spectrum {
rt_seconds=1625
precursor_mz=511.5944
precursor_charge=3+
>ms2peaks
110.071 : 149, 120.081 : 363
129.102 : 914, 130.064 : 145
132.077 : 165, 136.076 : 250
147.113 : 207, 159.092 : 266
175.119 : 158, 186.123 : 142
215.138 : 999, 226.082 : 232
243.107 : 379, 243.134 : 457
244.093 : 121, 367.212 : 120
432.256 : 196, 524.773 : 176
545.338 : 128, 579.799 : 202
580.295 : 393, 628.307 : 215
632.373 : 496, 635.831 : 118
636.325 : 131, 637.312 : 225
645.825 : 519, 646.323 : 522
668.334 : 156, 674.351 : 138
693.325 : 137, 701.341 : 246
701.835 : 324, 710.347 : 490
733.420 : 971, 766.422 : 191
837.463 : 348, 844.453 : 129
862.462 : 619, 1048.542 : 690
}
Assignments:
- 147.113: y1 +K
- 432.256: y3 +RE
- 545.338: y4 +I
- 632.373: y5 +S
- 733.420: y6 +T
- 367.212: y6++
- 862.462: y7 +E
- 1048.542: y8 +W
- 524.773: y8++
- 645.825: y10++ +NQ
- 710.347: y11++ +E
- 243.134: b2 +LE
- 129.102: y1-H2O
- 844.453: y7-H2O
- 579.799: y9-H2O++
- 580.295: y9-NH3++
- 637.312: y10-NH3++
- 701.341: y11-H2O++
- 701.835: y11-NH3++
- 215.138: a2
- 226.082: internal-EN-H2O
- 243.107: internal-NQ
- 244.093: internal-EN
- 159.092: imm(W)
- 646.323: y10++ M+1
Top candidate: LENQWETSIREK, near certain, 99%
Mods: none
Theoretical neutral mass: 1531.7631 Da
Share of listed intensity explained: 78%
Cleavages seen: 9 of 11
Observed mass: 1531.761 Da

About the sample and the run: The sample: run type: standard. Peptides were fragmented with HCD. Sample: chemically synthesised peptides.